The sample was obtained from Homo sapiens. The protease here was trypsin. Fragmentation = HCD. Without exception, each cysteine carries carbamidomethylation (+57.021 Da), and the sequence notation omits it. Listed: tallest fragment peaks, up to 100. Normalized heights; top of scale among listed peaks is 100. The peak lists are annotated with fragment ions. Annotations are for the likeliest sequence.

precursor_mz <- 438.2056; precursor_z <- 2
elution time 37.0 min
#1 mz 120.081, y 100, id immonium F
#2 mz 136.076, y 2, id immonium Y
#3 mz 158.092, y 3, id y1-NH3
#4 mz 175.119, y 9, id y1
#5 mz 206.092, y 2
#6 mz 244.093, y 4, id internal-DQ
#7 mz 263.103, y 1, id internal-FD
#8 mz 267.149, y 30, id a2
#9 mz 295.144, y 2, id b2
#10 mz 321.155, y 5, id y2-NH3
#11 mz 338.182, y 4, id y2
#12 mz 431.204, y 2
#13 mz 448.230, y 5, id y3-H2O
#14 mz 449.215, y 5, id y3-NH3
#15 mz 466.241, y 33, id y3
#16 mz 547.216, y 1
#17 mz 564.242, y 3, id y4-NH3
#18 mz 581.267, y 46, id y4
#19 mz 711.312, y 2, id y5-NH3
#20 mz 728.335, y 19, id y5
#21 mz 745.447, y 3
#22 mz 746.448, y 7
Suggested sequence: FFDQYR
Confidence: 99%
PTMs: none
Elemental formula: C42H54N10O11
Precursor mass error: -0.8 ppm
Neutral mass: 874.397 Da
Residues whose order the peaks leave open: none